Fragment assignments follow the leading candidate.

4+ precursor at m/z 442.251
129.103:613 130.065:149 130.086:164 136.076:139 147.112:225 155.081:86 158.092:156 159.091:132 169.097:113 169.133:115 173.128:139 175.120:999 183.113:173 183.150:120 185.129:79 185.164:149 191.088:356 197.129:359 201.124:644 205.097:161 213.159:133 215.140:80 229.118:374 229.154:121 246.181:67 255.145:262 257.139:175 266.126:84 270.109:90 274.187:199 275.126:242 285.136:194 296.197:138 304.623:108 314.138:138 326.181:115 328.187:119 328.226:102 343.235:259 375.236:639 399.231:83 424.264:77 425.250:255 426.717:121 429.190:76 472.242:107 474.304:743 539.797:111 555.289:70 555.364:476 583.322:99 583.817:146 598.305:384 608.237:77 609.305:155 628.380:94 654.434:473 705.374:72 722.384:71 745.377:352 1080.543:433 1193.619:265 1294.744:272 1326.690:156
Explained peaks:
175.12: y1 +R
274.19: y2 +V
375.24: y3 +T
474.30: y4 +V
1294.74: y11
229.12: b2 +VE
472.24: b4 +KD
1080.54: b9
1193.62: b10 +I
158.09: y1-NH3
555.36: y5-H2O
201.12: a2
722.38: int. PERPEI
ID: VEKDPERPEIVVTVR
Confidence: 0.99
Mods: none
Formula: C77H132N22O25
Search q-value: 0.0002
Source protein: DNA-binding response regulator MtrA (mtrA, A0ABY3Z6S1)
Residues: 202-216
Protein's organism: Streptomyces rimosus
Order taken from the database: V1-E2, K3-D4, P5-E9

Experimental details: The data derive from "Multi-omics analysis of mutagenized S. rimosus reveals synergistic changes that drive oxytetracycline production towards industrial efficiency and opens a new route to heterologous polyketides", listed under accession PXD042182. The sample was obtained from Streptomyces rimosus subsp. rimosus. Recorded for this sample: material: cells. The peptides come from proteins digested with trypsin. Mass spectrometer used: Q Exactive HF. Fragment m/z values are singly charged equivalents where a charge could be assigned, and as recorded otherwise.